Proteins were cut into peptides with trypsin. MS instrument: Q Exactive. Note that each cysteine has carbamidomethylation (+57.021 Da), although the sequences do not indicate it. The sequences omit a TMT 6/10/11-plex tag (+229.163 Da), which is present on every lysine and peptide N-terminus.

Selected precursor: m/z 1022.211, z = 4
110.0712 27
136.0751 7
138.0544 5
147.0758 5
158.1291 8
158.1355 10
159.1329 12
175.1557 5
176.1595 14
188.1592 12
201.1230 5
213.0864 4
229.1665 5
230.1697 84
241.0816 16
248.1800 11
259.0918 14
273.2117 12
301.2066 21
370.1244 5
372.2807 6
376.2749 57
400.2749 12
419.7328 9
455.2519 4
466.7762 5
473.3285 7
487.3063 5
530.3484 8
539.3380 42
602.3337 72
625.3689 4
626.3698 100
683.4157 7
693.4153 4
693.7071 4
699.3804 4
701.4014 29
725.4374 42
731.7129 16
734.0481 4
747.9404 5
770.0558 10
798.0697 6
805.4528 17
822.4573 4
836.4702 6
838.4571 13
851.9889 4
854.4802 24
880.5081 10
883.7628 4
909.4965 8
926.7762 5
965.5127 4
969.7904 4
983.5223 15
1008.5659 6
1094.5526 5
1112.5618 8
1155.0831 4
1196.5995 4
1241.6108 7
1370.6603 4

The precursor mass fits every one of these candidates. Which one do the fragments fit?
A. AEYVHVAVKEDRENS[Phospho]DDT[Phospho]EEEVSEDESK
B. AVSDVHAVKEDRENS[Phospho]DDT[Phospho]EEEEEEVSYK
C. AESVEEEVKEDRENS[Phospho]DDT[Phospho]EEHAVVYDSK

Candidate B, AVSDVHAVKEDRENS[Phospho]DDT[Phospho]EEEEEEVSYK.

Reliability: 99%
Assignments:
110.0712 imm. H
136.0751 imm. Y
230.1697 whole tag
241.0816 internal EE-H2O
259.0918 internal EE
273.2117 a1
301.2066 b1
372.2807 a2
376.2749 y1
400.2749 b2
419.7328 b6++
455.2519 b7++
487.3063 b3
539.3380 y2
602.3337 b4
626.3698 y3
683.4157 b9++
701.4014 b5
725.4374 y4
747.9404 b10++
805.4528 b11++
836.4702 y5-H2O
838.4571 b6
854.4802 y5
909.4965 b7
965.5127 y6-H2O
983.5223 y6
1008.5659 b8
1094.5526 y7-H2O
1112.5618 y7
1241.6108 y8
1370.6603 y9